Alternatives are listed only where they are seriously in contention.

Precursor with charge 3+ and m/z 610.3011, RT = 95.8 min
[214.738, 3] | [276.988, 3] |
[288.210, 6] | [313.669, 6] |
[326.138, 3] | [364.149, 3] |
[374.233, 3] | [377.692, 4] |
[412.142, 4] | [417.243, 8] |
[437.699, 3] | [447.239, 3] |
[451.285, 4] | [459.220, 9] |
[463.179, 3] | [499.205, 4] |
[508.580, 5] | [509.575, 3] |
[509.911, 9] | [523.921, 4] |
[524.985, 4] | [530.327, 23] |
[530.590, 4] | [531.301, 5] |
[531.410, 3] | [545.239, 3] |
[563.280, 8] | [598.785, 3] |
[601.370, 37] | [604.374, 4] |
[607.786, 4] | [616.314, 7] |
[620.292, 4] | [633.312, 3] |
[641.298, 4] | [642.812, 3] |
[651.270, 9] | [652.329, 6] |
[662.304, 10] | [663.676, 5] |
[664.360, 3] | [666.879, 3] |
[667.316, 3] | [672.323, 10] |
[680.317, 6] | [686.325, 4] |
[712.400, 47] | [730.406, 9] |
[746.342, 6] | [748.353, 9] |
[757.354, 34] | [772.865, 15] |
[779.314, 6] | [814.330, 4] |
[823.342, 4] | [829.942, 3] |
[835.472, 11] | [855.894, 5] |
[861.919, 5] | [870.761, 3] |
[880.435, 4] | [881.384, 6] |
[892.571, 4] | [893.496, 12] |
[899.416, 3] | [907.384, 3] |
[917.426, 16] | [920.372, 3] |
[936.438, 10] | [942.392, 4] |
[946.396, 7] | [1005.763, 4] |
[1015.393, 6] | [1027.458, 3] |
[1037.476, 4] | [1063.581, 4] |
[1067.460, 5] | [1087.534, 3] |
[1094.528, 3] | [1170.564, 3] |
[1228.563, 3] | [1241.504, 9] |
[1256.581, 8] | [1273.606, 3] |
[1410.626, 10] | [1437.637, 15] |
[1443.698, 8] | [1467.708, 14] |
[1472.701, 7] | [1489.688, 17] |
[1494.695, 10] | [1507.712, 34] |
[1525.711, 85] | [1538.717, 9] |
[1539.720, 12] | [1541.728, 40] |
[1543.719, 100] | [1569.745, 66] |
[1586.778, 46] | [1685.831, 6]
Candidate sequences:
1) AAVPSGASTGIYEALELR plus an aluminium ion in place of three protons (+23.958 Da), site not determined - uncertain
Precursor neutral mass: 1827.881 Da
Fragment annotation:
| m/z | ion |
|---|---|
| 377.692 | y6++ |
| 417.243 | y3 |
| 459.220 | y7++ |
| 530.327 | y4 |
| 601.370 | y5 |
| 899.416 | y7-H2O |
| 917.426 | y7 |
| 1087.534 | y9 |
| 1170.564 | y10-H2O |
| 1228.563 | b13 |
| 1472.701 | y14-H2O |
| 1541.728 | b16 |
| 1569.745 | y15-H2O |

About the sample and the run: Taxonomy: Homo sapiens. Conditions of this sample: material: esophageal biopsy. The sample was digested using trypsin. Source instrument: timsTOF Pro 2.